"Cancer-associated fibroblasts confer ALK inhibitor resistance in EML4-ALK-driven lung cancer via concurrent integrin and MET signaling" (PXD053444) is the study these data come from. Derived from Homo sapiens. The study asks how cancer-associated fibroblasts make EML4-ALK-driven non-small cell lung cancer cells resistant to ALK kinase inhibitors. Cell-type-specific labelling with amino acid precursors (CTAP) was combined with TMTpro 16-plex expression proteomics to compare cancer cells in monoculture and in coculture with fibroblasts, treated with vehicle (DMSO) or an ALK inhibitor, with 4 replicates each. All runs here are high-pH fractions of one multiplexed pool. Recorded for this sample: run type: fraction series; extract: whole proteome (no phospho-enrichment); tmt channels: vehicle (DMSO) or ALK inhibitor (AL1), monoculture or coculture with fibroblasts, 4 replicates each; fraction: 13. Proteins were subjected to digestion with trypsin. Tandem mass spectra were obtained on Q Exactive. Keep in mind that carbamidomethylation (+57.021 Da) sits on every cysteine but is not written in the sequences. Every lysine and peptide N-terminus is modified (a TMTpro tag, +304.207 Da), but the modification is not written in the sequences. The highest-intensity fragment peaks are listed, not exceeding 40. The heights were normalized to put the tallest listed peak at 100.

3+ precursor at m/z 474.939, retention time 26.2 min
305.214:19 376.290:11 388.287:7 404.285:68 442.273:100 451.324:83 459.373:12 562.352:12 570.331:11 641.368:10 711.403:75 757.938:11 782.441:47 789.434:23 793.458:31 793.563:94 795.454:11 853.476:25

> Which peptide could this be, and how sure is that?
- HQAAMEK (confidence 0.98)

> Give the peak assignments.
305.214: cleaved tag
442.273: b1
451.324: y1
562.352: y2-H2O
570.331: b2
641.368: b3
711.403: y3
782.441: y4
853.476: y5

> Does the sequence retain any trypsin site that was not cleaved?
It has none.